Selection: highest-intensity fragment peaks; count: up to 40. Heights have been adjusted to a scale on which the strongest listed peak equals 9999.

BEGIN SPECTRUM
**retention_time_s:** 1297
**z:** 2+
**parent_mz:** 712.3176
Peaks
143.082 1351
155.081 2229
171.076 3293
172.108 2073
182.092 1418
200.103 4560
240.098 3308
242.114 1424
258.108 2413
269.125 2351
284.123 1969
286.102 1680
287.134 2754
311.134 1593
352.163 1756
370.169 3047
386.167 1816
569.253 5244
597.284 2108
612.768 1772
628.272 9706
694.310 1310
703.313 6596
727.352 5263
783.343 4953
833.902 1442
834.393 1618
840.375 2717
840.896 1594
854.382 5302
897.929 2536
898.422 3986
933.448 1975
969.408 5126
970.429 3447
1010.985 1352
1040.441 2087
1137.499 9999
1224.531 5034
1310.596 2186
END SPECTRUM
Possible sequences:
- QASPADAGEYVC(+57.02)R (0.99)
Mods: carbamidomethylation on C12
Formula: C58H90N18O22S
Intensity explained: 52%
Backbone bonds with an ion: 7 of 12
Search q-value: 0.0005
Protein match: Heparan sulfate proteoglycan 2 (Hspg2, F1LTJ5)
Protein's organism: Rattus norvegicus
Observed mass: 1422.621 Da
Cleavage: one end was not made by the enzyme
Stretches of unproven order: Q1-A2, G8-E9, Y10-R13
Fragment matches: a_2 (172.11) | b_2-18 (182.09) | b_2 (200.10) | int(ADA) (258.11) | b_3-18 (269.13) | int(PAD) (284.12) | b_3 (287.13) | y_10^2+ (569.25) | y_4 (597.28) | y_11^2+ (612.77) | parent-18^2+ (703.31) | y_6 (783.34) | y_7 (854.38) | y_8 (969.41) | y_9 (1040.44) | y_10 (1137.50) | y_11 (1224.53)

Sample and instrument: The sample was obtained from Rattus norvegicus. Experimental condition: material: decellularized polycaprolactone fiber reinforced biotube. Proteins were cut into peptides with trypsin. MS2 spectra: HCD, acquired on Orbitrap Fusion.